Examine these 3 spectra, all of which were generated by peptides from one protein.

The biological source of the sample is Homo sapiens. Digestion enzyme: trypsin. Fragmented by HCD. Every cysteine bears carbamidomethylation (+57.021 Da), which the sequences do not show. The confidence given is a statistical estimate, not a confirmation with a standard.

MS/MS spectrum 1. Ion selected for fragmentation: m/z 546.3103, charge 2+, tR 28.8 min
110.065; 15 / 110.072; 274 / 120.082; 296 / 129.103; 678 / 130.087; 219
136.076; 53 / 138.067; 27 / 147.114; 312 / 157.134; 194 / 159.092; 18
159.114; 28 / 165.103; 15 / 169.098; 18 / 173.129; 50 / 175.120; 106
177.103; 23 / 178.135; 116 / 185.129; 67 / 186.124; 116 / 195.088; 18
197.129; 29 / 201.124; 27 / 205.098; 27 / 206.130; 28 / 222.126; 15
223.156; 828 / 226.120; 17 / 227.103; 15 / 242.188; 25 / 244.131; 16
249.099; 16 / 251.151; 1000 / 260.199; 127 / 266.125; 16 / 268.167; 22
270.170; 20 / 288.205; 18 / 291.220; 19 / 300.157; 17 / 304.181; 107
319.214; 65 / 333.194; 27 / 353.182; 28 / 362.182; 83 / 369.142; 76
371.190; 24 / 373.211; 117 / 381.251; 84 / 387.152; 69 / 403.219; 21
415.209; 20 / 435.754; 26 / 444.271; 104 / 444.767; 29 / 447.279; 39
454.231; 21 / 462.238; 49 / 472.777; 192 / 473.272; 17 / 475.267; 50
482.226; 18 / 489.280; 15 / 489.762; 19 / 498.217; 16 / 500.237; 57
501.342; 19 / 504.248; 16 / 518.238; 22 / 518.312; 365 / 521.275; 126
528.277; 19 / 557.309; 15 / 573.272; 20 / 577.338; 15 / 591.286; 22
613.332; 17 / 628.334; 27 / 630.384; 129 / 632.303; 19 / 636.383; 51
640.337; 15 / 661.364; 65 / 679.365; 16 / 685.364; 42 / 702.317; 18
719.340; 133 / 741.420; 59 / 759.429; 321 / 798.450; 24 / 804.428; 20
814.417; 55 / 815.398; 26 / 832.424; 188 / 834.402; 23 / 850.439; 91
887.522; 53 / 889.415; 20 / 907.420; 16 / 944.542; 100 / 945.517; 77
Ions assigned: 147.11: y1 +K, 260.20: y2 +I, 501.34: y4 +QI, 630.38: y5 +E, 759.43: y6 +E, 887.52: y7 +K, 444.27: y7 2+, 944.54: y8 +G, 472.78: y8 2+, 205.10: b2 +FG, 333.19: b3 +K, 462.24: b4 +E, 591.29: b5 +E, 719.34: b6 +Q, 832.42: b7 +I, 945.52: b8 +I, 129.10: y1-H2O, 130.09: y1-NH3, 242.19: y2-H2O, 741.42: y6-H2O, 435.75: y7-NH3 2+, 573.27: b5-H2O, 702.32: b6-NH3, 814.42: b7-H2O, 815.40: b7-NH3, 177.10: a2, 804.43: a7, 369.14: int EEQ-H2O, 387.15: int EEQ, 500.24: int EEQI, 120.08: F immonium
Interpretation: FGKEEQIIK
Conf.: firm

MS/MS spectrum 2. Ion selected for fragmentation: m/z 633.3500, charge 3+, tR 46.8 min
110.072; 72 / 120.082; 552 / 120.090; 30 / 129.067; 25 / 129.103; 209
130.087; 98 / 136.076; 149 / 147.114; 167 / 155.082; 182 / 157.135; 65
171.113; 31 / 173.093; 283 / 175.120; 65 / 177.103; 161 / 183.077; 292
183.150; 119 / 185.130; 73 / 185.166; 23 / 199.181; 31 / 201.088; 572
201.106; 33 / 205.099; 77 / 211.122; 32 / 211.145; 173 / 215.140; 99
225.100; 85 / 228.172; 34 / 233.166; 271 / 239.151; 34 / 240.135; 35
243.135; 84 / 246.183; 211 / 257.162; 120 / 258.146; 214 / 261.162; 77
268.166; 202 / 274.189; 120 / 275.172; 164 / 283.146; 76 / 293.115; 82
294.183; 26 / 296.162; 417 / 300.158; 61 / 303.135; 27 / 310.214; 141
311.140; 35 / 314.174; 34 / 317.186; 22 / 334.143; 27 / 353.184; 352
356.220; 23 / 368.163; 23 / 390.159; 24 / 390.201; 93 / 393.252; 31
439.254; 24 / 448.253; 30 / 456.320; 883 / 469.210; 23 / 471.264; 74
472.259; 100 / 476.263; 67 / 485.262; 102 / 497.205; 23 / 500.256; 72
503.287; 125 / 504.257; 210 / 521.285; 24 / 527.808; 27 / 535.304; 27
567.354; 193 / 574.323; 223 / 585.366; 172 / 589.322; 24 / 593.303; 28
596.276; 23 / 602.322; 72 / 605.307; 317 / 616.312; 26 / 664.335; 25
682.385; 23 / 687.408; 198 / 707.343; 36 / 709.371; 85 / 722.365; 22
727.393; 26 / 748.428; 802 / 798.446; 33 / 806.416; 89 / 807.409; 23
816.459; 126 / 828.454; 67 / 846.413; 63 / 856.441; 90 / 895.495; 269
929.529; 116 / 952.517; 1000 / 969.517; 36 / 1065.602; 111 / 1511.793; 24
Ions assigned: 147.11: y1 +K, 275.17: y2 +Q, 390.20: y3 +D, 503.29: y4 +L, 574.32: y5 +A, 687.41: y6 +I, 816.46: y7 +E, 929.53: y8 +L, 261.16: b2 +FL, 727.39: b6, 856.44: b7 +E, 969.52: b8 +I, 485.26: b8 2+, 129.10: y1-H2O, 130.09: y1-NH3, 257.16: y2-H2O, 258.15: y2-NH3, 243.14: y4-H2O 2+, 798.45: y7-H2O, 709.37: b6-H2O, 476.26: b8-H2O 2+, 233.17: a2, 300.16: int ALD, 356.22: int EIL, 110.07: H immonium, 120.08: F immonium
Interpretation: FLSHKNEILEIALDQK
Conf.: good
Probably mixed in: EAIGFYEPIVK, 2+, precursor 633.34. Ions: 201.09: b2, 246.18: y2, 314.17: b3, 456.32: y4, 585.37: y5, 748.43: y6, 895.50: y7, 952.52: y8, 1065.60: y9

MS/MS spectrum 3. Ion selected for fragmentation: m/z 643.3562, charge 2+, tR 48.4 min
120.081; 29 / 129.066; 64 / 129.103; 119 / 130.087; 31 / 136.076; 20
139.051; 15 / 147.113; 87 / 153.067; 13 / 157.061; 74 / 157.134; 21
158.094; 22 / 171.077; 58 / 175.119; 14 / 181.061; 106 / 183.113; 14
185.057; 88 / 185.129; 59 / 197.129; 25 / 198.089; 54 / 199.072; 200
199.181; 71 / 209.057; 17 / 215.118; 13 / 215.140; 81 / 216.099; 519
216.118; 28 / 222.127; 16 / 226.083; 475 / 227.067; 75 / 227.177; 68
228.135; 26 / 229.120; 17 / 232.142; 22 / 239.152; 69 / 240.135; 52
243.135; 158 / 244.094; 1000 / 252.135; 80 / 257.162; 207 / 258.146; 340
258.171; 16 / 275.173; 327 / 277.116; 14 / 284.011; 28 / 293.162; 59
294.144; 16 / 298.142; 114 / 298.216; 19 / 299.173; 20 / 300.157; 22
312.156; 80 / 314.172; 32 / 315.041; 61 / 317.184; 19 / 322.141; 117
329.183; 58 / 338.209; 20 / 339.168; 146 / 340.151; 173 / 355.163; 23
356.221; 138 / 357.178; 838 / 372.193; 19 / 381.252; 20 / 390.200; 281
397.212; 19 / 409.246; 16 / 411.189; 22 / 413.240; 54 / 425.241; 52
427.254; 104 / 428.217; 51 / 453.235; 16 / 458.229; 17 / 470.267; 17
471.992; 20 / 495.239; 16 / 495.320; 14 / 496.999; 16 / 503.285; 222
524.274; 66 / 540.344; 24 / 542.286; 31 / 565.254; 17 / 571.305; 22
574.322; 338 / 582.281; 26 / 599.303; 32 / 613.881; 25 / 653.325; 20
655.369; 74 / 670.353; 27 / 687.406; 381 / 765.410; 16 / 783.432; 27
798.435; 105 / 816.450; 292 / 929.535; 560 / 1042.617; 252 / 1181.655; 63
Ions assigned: 147.11: y1 +K, 275.17: y2 +Q, 390.20: y3 +D, 503.29: y4 +L, 574.32: y5 +A, 687.41: y6 +I, 816.45: y7 +E, 929.54: y8 +L, 1042.62: y9 +I, 244.09: b2 +NE, 357.18: b3 +I, 470.27: b4 +L, 599.30: b5 +E, 783.43: b7 +IA, 129.10: y1-H2O, 130.09: y1-NH3, 257.16: y2-H2O, 258.15: y2-NH3, 372.19: y3-H2O, 798.44: y7-H2O, 226.08: b2-H2O, 227.07: b2-NH3, 339.17: b3-H2O, 340.15: b3-NH3, 453.24: b4-NH3, 582.28: b5-NH3, 765.41: b7-H2O, 216.10: a2, 329.18: a3, 157.13: int IA-CO, 185.13: int IA, 199.18: int IL-CO, 215.14: int EI-CO, 227.18: int IL, 229.12: int LD, 243.14: int EI, 298.22: int IAL, 300.16: int ALD, 314.17: int EIA, 338.21: int EIL-H2O, 356.22: int EIL, 413.24: int IALD, 427.25: int LEIA, 428.22: int ALDQ
Interpretation: NEILEIALDQK
Conf.: firm

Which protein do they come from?
Intraflagellar transport protein 80 homolog (IFT80, Q9P2H3).

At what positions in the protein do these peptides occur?
FLSHKNEILEIALDQK (456-471), NEILEIALDQK (461-471), FGKEEQIIK (496-504).

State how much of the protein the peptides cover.
The protein has 777 residues and they cover 25 of them (3%).